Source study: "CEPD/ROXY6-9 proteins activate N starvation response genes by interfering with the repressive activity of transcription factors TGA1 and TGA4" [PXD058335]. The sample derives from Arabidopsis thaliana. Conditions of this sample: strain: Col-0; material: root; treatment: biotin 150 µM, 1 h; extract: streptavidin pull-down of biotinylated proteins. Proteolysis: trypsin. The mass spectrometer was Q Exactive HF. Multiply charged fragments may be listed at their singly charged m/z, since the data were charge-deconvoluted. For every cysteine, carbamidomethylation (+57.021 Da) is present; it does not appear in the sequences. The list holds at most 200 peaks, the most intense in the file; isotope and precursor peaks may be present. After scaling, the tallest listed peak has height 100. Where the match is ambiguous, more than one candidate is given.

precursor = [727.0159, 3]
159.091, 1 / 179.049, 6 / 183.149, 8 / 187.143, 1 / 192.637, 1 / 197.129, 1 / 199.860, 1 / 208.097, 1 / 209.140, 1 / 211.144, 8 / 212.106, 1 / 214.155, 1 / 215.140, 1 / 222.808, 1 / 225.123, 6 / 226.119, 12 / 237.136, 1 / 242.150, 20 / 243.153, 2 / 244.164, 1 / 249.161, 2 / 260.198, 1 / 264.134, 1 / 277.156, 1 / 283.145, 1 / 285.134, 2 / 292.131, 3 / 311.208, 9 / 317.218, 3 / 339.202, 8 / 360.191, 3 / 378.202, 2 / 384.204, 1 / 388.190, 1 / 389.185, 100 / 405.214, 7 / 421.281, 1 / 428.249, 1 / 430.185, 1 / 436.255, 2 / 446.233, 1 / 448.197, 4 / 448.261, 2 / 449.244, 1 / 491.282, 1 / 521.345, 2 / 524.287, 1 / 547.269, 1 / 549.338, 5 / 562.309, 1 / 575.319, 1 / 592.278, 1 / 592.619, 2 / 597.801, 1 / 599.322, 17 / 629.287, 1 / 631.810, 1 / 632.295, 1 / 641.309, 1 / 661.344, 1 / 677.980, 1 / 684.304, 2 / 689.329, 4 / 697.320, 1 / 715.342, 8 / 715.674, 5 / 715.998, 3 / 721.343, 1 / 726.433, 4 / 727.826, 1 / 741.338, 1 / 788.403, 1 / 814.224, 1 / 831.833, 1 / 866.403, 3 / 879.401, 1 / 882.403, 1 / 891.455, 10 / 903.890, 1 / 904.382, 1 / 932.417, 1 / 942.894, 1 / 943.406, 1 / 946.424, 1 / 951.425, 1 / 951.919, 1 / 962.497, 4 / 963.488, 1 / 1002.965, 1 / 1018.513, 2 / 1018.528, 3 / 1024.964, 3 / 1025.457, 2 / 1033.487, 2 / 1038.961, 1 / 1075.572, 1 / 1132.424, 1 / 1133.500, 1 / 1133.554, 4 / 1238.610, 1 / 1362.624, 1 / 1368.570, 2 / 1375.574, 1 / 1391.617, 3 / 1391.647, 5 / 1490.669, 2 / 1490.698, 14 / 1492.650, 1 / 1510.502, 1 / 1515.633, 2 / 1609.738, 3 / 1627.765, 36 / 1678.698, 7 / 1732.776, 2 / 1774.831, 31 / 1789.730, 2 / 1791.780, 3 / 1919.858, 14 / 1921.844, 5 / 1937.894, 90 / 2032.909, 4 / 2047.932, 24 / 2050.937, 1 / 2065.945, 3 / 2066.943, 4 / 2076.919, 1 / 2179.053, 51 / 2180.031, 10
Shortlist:
- LQYFHVEEDRNWNMGIK, 0.99
Mods: none; Monoisotopic mass: 2178.0317 Da; Precursor error: -2.7 ppm; Matched intensity: 55%; Backbone bonds with an ion: 14 of 16; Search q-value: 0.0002; Stretches of unproven order: R10-W12
Annotation: 260.198 -> y2, 317.218 -> y3, 448.261 -> y4, 562.309 -> y5, 1018.528 -> y8, 1133.554 -> y9, 631.810 -> y10^2, 1391.647 -> y11, 1490.698 -> y12, 1627.765 -> y13, 1774.831 -> y14, 1937.894 -> y15, 2065.945 -> y16, 1033.487 -> y16^2, 242.150 -> b2, 405.214 -> b3, 689.329 -> b5, 788.403 -> b6, 866.403 -> b13^2, 1919.858 -> b15, 2032.909 -> b16, 1609.738 -> y13-H2O, 879.401 -> y14-NH3^2, 2047.932 -> y16-H2O, 1024.964 -> y16-NH3^2, 225.123 -> b2-NH3, 388.190 -> b3-NH3, 951.425 -> b15-H2O^2, 951.919 -> b15-NH3^2, 214.155 -> a2, 661.344 -> a5, 721.343 -> parent-NH3^3, 2179.053 -> parent, 209.140 -> internal HV-CO, 237.136 -> internal HV, 264.134 -> internal QY-CO, 285.134 -> internal FH, 292.131 -> internal QY, 384.204 -> internal FHV, 448.197 -> internal YFH, 547.269 -> internal YFHV, 159.091 -> imm W, 243.153 -> b2 M+1, 1025.457 -> y16-NH3^2 M+1, 2066.943 -> y16 M+1